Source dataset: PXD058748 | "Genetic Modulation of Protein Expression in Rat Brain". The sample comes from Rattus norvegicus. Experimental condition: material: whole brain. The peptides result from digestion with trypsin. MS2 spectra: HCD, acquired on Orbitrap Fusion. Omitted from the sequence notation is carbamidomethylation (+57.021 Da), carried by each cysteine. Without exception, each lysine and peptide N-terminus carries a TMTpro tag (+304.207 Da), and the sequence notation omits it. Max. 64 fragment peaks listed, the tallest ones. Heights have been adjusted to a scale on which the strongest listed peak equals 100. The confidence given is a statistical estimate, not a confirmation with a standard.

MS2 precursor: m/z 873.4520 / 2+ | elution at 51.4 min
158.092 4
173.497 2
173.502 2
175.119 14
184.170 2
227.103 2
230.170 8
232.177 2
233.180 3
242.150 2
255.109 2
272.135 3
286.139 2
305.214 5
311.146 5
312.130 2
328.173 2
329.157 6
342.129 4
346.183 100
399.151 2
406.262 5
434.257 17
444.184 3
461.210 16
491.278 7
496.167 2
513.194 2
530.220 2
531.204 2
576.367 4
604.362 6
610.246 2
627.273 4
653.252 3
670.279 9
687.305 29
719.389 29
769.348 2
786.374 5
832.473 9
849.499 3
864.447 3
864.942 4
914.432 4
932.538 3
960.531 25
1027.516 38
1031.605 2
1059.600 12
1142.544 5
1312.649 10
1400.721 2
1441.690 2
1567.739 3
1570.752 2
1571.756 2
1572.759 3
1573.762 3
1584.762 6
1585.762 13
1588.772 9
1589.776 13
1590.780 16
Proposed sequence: EGLDLQVPEDGNR
Estimated probability: 99%
Could also be: none in contention
Modifications: only the fixed ones; Formula: C67[13C]7H121N19[15N]2O27; Mass error: -1.3 ppm; Intensity explained: 77%; Bond coverage: 10 of 12; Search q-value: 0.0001; Protein: Calsyntenin-1 (Clstn1, Q6Q0N0); Residues: 534-546; Species: Rattus norvegicus
Assigned peaks:
y1+: 175.119
y3+: 346.183
y4+: 461.210
y6+: 687.305
y7+: 786.374
y8+: 914.432
y9+: 1027.516
y10+: 1142.544
y12+: 1312.649
b1+: 434.257
b2+: 491.278
b3+: 604.362
b4+: 719.389
b5+: 832.473
b6+: 960.531
b7+: 1059.600
b10+: 1400.721
y1-NH3+: 158.092
y2-NH3+: 272.135
y3-H2O+: 328.173
y3-NH3+: 329.157
y4-NH3+: 444.184
y6-NH3+: 670.279
y7-NH3+: 769.348
a1+: 406.262
a3+: 576.367
a6+: 932.538
a7+: 1031.605
precursor-H2O++: 864.447
precursor-NH3++: 864.942
PE internal: 227.103
LQ internal: 242.150
GLD internal: 286.139
PED internal: 342.129
PEDG internal: 399.151
PEDGN internal: 513.194
intact tag: 305.214